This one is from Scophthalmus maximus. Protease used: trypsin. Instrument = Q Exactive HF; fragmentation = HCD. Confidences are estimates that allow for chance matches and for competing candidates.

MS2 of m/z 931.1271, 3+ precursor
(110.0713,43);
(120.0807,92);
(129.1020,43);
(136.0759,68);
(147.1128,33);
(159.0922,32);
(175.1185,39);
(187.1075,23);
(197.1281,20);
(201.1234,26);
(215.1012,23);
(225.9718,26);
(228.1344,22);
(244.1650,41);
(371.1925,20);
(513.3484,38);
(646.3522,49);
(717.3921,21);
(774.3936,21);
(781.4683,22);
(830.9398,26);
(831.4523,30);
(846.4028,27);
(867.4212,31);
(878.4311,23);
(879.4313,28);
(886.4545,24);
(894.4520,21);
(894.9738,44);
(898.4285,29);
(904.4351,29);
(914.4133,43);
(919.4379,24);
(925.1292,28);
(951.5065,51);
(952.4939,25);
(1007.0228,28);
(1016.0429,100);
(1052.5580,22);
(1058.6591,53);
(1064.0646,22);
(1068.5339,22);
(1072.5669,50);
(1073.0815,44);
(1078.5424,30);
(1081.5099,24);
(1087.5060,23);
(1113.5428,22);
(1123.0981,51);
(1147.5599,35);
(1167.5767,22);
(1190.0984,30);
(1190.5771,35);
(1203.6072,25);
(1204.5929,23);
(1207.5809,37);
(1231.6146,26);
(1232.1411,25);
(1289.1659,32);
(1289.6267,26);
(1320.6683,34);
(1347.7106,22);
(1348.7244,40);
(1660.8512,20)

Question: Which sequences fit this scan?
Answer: VDDGC[Carbamidomethyl]TIELQLNLLETVC[Carbamidomethyl]HTVHPK (99%)

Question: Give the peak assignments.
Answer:
110.0713,imm(H)
129.1020,y1-H2O
147.1128,y1
187.1075,a2
201.1234,internal TV
215.1012,b2
228.1344,internal LN
244.1650,y2
371.1925,internal ELQ
717.3921,y12^2+
774.3936,y13^2+
830.9398,y14^2+
878.4311,y7
886.4545,y15-NH3^2+
894.9738,y15^2+
925.1292,parent-H2O^3+
951.5065,y16^2+
1007.0228,y17-H2O^2+
1016.0429,y17^2+
1064.0646,y18-NH3^2+
1072.5669,y18^2+
1078.5424,y9
1123.0981,y19^2+
1147.5599,b20-H2O^2+
1190.5771,y10-NH3
1207.5809,y10
1231.6146,y21^2+
1289.1659,y22^2+
1320.6683,y11
1660.8512,y14